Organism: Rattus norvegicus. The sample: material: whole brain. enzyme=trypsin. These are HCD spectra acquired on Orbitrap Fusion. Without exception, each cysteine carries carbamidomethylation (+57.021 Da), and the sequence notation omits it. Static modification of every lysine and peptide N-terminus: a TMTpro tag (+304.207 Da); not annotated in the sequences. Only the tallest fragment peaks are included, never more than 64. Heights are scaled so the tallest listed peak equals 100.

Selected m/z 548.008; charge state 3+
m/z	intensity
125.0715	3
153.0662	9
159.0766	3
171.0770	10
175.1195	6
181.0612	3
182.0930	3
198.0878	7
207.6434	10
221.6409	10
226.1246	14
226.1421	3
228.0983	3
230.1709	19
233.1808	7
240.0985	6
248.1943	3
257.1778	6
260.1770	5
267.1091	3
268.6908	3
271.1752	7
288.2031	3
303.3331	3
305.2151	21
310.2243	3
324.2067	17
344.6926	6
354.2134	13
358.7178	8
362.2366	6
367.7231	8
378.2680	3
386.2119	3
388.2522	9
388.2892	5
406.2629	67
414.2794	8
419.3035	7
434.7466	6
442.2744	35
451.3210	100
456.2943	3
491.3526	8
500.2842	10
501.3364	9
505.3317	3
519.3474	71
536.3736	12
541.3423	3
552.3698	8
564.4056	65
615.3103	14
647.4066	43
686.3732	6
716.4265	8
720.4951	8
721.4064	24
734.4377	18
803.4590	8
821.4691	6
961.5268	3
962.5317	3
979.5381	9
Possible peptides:
#1 TIQSSTGVIK, probability 99%
Calculated monoisotopic mass: 1640.9958 Da
Explained intensity: 56%
Protein match: Disks large-associated protein 1 (Dlgap1, P97836)
Position in protein: 531-540
Species: Rattus norvegicus
Stretches of unproven order: none
Marked peaks:
159.0766,internal TG
305.2151,intact tag
378.2680,a_1
406.2629,b_1
451.3210,y_1
491.3526,a_2
501.3364,b_2-H2O
519.3474,b_2
564.4056,y_2
647.4066,b_3
716.4265,b_4-H2O
720.4951,y_4
734.4377,b_4
803.4590,b_5-H2O
821.4691,b_5
961.5268,b_7-H2O
962.5317,b_7-H2O isotope
979.5381,b_7